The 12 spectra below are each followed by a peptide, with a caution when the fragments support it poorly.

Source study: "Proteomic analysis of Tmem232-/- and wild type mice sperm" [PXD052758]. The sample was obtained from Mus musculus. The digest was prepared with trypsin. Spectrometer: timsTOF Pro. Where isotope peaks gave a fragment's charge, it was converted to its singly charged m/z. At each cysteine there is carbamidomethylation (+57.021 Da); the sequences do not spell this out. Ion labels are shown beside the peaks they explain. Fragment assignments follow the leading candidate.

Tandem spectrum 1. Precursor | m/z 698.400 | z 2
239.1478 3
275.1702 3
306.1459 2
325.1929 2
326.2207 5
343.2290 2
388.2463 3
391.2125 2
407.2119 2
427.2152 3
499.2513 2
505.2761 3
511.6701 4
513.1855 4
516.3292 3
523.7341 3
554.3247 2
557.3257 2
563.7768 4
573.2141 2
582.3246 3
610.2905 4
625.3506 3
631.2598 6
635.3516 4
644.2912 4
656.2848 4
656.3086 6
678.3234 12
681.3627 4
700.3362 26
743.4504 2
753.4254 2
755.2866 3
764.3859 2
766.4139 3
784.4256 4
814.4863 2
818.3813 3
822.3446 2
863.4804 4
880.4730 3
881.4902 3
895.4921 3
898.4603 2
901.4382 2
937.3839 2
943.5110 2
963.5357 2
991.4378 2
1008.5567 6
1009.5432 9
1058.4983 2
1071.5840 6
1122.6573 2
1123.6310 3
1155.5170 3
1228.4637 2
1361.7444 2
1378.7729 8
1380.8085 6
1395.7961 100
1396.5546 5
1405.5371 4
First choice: no peptide assigned
Measured neutral mass: 1394.785 Da

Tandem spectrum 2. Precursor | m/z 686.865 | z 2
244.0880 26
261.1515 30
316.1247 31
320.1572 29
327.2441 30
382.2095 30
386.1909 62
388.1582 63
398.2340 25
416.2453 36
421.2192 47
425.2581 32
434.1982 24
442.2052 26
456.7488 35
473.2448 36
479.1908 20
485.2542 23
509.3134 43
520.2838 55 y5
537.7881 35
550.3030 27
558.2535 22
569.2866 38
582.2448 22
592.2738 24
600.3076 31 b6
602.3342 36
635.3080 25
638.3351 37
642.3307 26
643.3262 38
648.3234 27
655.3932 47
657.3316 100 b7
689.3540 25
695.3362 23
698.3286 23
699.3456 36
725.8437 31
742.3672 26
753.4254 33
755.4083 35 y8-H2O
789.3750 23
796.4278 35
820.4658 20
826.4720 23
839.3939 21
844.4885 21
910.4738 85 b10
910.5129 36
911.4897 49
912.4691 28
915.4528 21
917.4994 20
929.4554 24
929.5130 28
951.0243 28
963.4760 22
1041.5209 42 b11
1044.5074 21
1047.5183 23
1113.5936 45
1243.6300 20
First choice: VLVCGAGPVGMVTL (confidence 75%); else another sequence or form (confidence 25%)
Measured neutral mass: 1371.715 Da

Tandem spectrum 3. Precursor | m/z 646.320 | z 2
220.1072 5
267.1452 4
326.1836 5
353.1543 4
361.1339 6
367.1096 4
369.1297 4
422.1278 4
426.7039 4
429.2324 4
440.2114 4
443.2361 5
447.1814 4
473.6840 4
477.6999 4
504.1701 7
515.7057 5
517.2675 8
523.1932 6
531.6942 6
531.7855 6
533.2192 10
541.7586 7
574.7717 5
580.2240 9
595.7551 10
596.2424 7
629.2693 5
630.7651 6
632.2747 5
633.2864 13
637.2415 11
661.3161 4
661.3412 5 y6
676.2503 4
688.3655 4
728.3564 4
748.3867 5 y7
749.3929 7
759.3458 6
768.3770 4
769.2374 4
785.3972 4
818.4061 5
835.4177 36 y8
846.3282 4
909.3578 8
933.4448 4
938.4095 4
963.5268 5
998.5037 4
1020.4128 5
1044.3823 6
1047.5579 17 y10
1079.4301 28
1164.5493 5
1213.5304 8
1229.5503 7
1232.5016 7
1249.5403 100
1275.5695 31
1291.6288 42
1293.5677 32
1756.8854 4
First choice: EDLVSSKDDVGK (confidence 60%); else another sequence or form (confidence 40%)
Measured neutral mass: 1290.625 Da

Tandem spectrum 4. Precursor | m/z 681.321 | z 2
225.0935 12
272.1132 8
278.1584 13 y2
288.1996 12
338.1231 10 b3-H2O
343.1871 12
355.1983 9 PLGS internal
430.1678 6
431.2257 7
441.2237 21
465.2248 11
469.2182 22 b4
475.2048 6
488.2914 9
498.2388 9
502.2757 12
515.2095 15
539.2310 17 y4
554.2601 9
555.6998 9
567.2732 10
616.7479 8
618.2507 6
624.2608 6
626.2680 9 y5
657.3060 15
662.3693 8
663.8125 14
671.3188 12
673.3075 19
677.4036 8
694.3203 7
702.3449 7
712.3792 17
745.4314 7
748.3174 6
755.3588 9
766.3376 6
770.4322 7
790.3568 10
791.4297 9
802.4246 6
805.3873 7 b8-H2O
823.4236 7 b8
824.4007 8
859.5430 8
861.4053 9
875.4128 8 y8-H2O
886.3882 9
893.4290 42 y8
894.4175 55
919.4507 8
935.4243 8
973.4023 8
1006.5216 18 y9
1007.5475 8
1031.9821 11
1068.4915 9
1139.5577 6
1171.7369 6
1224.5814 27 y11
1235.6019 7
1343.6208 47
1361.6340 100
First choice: HSMIPLGSCTMK (confidence 99%)
Molecular formula: C56H96N16O17S3; Matched intensity: 22%; Measured neutral mass: 1360.627 Da; Residues the ladder does not order: S2-M3, P5-G7, C9-T10, M11-K12

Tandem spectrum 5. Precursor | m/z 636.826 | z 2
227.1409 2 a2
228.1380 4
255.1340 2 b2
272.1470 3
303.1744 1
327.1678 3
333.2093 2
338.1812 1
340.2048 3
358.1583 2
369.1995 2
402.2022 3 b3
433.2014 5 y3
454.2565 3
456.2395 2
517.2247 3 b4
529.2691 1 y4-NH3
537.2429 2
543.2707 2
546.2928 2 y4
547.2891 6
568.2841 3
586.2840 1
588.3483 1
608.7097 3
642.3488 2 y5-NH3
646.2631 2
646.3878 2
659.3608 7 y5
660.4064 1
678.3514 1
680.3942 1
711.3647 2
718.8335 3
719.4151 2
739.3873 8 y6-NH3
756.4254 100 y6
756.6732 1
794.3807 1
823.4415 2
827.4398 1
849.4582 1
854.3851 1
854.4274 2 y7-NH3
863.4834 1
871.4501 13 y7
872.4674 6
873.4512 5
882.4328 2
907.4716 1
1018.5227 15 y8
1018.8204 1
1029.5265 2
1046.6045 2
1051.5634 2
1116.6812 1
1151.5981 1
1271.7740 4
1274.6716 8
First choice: [Delta:H(2)C(2)]-DLFDPIIEER (confidence 85%); else another sequence or form (confidence 15%)
Matched intensity: 62%; Measured neutral mass: 1271.637 Da; Residues the ladder does not order: D1-L2, E8-R10

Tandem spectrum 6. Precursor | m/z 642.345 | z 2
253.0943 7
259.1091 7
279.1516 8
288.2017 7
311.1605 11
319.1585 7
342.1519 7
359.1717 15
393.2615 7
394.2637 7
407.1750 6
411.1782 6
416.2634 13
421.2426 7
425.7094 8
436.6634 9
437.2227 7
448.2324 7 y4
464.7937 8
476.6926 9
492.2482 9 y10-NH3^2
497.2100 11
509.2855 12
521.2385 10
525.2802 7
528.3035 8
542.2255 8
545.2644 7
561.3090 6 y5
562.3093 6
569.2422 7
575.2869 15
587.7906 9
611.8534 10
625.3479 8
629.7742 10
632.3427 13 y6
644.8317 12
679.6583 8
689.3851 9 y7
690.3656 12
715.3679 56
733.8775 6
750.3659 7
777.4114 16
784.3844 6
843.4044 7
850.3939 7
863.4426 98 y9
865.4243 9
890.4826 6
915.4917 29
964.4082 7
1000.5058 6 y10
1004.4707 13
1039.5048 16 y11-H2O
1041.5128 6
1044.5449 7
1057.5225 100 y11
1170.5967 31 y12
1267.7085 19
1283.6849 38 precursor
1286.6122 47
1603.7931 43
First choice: IIGHSSGAIAAMR (confidence 99%)
Molecular formula: C54H94N18O16S; Matched intensity: 35%; Measured neutral mass: 1282.675 Da; Residues the ladder does not order: A10-R13

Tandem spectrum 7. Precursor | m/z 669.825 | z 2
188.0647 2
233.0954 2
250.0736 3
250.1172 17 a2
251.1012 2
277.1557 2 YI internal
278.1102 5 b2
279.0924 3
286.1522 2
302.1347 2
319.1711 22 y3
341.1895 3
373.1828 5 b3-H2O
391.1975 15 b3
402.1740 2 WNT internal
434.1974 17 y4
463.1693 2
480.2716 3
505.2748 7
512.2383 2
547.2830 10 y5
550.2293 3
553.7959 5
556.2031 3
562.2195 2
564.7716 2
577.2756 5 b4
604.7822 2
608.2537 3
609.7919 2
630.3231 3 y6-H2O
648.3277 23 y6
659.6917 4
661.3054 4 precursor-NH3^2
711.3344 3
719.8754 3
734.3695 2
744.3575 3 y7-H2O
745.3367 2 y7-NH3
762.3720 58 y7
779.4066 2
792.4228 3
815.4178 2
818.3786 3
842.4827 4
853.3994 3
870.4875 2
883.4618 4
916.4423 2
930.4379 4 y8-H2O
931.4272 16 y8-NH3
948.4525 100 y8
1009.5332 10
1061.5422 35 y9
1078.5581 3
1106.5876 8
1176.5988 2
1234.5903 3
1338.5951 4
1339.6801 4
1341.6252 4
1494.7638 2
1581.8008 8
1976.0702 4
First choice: NYIWNTLN[Deamidated]SGR (confidence 99%)
Molecular formula: C59H87N17O19; Matched intensity: 71%; Measured neutral mass: 1337.635 Da; Residues the ladder does not order: N1-Y2, S9-R11

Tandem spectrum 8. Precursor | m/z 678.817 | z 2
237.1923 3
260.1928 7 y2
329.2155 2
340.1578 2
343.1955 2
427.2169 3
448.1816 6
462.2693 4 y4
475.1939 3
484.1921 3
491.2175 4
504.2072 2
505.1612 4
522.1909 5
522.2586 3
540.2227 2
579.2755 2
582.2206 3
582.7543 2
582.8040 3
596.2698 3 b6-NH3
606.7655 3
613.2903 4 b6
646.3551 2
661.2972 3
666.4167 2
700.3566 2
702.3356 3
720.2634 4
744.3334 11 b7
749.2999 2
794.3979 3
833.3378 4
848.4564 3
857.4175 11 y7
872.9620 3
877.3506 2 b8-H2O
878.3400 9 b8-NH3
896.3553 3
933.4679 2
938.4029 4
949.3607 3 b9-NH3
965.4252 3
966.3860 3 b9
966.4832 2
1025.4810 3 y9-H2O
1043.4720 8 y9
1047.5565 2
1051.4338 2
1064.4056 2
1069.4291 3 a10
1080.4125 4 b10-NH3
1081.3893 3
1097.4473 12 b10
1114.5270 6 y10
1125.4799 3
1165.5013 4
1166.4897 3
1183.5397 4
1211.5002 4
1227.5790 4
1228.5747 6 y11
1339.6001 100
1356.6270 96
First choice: QNAADIMEAMLK plus a sodium ion in place of a proton (+21.982 Da), site not determined (confidence 90%)
Measured neutral mass: 1355.619 Da

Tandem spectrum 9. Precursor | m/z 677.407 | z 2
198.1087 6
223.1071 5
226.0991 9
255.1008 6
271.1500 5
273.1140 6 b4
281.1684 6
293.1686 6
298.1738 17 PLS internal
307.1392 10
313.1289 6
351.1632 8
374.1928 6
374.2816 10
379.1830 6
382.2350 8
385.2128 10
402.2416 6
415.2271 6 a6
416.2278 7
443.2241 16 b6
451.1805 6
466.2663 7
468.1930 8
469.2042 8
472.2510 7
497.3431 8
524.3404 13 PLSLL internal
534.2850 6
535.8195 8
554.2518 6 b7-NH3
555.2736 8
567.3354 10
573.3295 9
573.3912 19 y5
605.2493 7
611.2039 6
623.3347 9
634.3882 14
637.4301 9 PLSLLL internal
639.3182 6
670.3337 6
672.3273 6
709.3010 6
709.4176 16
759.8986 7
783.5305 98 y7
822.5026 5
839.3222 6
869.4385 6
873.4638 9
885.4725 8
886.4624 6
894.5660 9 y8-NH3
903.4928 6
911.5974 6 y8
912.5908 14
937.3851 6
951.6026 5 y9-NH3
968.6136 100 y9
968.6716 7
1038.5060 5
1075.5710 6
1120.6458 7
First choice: ASGGIGQPLSLLLK (confidence 90%)
Molecular formula: C61H108N16O18; Matched intensity: 45%; Measured neutral mass: 1352.799 Da; Residues the ladder does not order: A1-G4, P8-L9, S10-K14

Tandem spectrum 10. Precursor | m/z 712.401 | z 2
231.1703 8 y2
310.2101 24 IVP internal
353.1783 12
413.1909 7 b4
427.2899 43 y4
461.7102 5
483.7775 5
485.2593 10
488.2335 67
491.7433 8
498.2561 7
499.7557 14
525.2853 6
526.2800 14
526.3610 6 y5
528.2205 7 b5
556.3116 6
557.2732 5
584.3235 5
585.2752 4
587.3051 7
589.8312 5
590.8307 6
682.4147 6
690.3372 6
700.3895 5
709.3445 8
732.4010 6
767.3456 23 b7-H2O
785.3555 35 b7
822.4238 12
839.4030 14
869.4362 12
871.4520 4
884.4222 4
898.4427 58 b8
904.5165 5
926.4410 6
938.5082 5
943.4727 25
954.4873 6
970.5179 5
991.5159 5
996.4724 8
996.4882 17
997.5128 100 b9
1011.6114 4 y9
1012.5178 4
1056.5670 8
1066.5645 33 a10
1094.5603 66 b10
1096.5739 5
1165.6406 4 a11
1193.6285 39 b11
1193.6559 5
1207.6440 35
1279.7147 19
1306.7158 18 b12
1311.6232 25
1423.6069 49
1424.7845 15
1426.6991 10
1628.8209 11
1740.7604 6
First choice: AGHFDKEIVPVLV (confidence 99%)
Molecular formula: C67H106N16O18; Matched intensity: 47%; Measured neutral mass: 1422.787 Da; Residues the ladder does not order: A1-F4, K6-E7

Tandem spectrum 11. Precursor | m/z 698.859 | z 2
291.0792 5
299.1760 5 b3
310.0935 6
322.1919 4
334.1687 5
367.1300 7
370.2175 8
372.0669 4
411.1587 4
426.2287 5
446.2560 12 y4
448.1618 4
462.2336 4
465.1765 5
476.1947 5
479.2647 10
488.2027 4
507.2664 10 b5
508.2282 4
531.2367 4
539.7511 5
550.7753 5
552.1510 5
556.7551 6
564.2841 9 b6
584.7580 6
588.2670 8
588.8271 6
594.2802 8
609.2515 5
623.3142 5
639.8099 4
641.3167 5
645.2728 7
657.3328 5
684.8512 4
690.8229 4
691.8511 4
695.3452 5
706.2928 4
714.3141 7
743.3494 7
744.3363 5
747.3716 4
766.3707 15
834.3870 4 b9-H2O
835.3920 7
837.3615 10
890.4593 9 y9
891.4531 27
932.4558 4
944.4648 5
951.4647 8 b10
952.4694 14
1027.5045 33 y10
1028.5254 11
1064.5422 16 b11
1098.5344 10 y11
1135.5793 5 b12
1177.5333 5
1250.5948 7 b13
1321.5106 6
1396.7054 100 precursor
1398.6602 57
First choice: ANIAHGNSSVLADK (confidence 99%)
Molecular formula: C58H97N19O21; Matched intensity: 38%; Measured neutral mass: 1395.703 Da; Residues the ladder does not order: A1-I3, N7-V10

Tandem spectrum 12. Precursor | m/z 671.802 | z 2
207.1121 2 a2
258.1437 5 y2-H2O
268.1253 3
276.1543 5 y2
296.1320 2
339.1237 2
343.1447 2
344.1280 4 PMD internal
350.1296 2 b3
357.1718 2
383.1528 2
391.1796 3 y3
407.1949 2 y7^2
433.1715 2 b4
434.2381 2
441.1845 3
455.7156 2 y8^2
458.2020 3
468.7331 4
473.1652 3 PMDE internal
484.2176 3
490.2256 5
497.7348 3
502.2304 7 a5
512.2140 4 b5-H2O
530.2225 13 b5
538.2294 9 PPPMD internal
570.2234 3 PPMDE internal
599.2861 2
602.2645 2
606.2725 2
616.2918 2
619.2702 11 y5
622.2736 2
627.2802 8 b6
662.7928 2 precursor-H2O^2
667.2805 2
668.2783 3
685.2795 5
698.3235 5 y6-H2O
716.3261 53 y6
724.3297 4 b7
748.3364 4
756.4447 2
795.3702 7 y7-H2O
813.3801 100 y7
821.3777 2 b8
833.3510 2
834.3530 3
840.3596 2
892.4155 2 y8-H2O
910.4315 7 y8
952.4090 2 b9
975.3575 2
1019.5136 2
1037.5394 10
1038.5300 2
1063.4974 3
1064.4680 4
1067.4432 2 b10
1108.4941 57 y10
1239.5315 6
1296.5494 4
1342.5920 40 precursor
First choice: SFDT[Dehydrated]PPPPMDEK (confidence 80%); else SFD[Dehydrated]TPPPPMDEK (confidence 10%)
Measured neutral mass: 1341.589 Da